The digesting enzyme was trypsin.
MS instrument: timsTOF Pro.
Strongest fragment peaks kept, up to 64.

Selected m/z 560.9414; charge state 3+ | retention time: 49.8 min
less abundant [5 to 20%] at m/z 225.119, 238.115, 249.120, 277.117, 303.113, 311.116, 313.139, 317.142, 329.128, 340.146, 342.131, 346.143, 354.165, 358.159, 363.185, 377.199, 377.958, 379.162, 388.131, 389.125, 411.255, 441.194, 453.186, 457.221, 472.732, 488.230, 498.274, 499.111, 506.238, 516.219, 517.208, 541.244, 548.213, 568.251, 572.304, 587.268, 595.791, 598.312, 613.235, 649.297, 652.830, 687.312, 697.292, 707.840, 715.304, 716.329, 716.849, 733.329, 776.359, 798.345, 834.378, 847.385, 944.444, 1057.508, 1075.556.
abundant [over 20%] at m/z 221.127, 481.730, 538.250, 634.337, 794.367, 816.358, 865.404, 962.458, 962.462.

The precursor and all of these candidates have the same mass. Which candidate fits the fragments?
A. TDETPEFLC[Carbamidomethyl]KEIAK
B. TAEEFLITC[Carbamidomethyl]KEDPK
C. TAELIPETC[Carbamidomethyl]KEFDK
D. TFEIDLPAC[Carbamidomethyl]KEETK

Chosen: D (TFEIDLPAC[Carbamidomethyl]KEETK). Matched b and y ions: 0 for A, 2 for B, 1 for C and 11 for D.

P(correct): 99%
Interpreted peaks: 221.127 is a2 | 249.120 is b2 | 277.117 is internal FE | 329.128 is internal PAC[Carbamidomethyl] | 340.146 is internal EID-H2O | 358.159 is internal EID | 377.199 is y3 | 457.221 is internal PAC[Carbamidomethyl]K | 472.732 is y8-H2O++ | 481.730 is y8++ | 488.230 is y4-H2O | 506.238 is y4 | 587.268 is y10-NH3++ | 595.791 is y10++ | 634.337 is y5 | 707.840 is y12-H2O++ | 715.304 is internal PAC[Carbamidomethyl]KEE | 716.849 is y12++ | 776.359 is y6-H2O | 794.367 is y6 | 847.385 is y7-H2O | 865.404 is y7 | 944.444 is y8-H2O | 962.462 is y8 | 1057.508 is y9-H2O | 1075.556 is y9